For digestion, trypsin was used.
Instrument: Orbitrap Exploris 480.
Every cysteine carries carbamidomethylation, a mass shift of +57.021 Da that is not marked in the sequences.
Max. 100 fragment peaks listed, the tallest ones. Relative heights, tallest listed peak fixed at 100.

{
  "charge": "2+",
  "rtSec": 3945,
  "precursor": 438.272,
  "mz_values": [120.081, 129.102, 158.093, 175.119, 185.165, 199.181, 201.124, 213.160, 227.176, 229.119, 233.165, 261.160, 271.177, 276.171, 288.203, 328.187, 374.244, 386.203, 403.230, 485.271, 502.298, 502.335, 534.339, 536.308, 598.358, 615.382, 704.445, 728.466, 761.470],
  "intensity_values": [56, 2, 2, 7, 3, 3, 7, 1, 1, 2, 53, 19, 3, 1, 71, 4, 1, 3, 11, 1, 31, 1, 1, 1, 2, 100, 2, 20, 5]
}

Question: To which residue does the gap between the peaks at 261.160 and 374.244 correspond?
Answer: Delta = 113.084; match: leucine or isoleucine (L/I) (residue mass 113.084).

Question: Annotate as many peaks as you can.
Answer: 175.119 [y1], 288.203 [y2], 403.230 [y3], 502.298 [y4], 615.382 [y5], 728.466 [y6], 261.160 [b2], 374.244 [b3], 158.093 [y1-NH3], 271.177 [y2-NH3], 386.203 [y3-NH3], 485.271 [y4-NH3], 598.358 [y5-NH3], 233.165 [a2], 185.165 [int IV-CO], 199.181 [int LI-CO], 201.124 [int DL-CO], 213.160 [int IV], 227.176 [int LI], 229.119 [int DL], 328.187 [int IVD], 120.081 [imm F]

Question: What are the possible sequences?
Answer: FLIVDLR (99%)

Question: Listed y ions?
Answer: y1, y2, y3, y4, y5 and y6.

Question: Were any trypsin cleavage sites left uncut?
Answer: The peptide contains none.